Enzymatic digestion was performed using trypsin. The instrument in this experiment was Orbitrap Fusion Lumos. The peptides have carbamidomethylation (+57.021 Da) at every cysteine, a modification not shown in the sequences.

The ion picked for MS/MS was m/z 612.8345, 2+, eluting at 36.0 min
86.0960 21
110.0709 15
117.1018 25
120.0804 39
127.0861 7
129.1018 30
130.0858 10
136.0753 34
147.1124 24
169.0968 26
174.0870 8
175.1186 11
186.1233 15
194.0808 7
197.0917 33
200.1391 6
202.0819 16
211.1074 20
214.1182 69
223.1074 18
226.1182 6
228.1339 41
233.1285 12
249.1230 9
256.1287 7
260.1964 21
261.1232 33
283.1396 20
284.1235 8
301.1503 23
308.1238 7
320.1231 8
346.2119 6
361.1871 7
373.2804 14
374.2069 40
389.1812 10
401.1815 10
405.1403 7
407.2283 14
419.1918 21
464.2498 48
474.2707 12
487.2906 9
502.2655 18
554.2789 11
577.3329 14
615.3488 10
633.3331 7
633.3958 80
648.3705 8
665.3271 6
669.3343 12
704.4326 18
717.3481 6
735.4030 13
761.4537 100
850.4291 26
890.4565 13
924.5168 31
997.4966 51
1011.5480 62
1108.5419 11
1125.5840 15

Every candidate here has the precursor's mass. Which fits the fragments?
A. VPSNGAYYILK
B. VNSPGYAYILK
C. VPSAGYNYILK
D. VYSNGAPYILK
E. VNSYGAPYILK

E, which is VNSYGAPYILK. b and y ions matched in the spectrum: 4 for A, 8 for B, 5 for C, 7 for D and 11 for E.

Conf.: 99%
Interpreted peaks: {"147.1124": "y(1)", "260.1964": "y(2)", "373.2804": "y(3)", "633.3958": "y(5)", "704.4326": "y(6)", "761.4537": "y(7)", "924.5168": "y(8)", "1011.5480": "y(9)", "1125.5840": "y(10)", "214.1182": "b(2)", "301.1503": "b(3)", "129.1018": "y(1)-H2O", "130.0858": "y(1)-NH3", "197.0917": "b(2)-NH3", "283.1396": "b(3)-H2O", "284.1235": "b(3)-NH3", "186.1233": "a(2)", "169.0968": "int. AP", "174.0870": "int. NS-CO", "202.0819": "int. NS", "226.1182": "int. GAP", "233.1285": "int. PY-CO", "261.1232": "int. PY", "308.1238": "int. SYG", "374.2069": "int. PYI", "389.1812": "int. YGAP", "487.2906": "int. PYIL", "86.0960": "L/I immonium", "136.0753": "Y immonium"}